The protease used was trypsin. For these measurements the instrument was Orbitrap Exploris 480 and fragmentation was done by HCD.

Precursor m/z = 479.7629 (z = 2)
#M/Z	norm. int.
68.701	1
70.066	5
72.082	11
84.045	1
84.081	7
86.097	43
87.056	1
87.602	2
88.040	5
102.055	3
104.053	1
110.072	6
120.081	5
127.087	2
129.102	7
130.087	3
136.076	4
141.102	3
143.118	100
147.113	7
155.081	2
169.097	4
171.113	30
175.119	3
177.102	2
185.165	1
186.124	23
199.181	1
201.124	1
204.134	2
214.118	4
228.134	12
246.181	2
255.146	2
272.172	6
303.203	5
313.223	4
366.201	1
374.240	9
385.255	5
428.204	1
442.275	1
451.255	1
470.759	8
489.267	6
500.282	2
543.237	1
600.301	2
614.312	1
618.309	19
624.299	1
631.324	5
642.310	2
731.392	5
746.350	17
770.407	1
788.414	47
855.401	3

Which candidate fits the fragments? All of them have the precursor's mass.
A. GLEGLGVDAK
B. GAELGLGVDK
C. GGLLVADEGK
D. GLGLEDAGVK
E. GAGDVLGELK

D

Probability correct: 0.99
Fragment annotation:
| m/z | ion |
|---|---|
| 147.113 | y(1) |
| 246.181 | y(2) |
| 303.203 | y(3) |
| 374.240 | y(4) |
| 489.267 | y(5) |
| 618.309 | y(6) |
| 731.392 | y(7) |
| 366.201 | y(7)²⁺ |
| 788.414 | y(8) |
| 451.255 | y(9)²⁺ |
| 171.113 | b(2) |
| 228.134 | b(3) |
| 129.102 | y(1)-H2O |
| 130.087 | y(1)-NH3 |
| 600.301 | y(6)-H2O |
| 770.407 | y(8)-H2O |
| 143.118 | a(2) |
| 470.759 | prec-H2O²⁺ |
| 72.082 | imm(V) |
| 84.045 | imm(E-H2O) |
| 84.081 | imm(K-NH3) |
| 86.097 | imm(L/I) |
| 88.040 | imm(D) |
| 102.055 | imm(E) |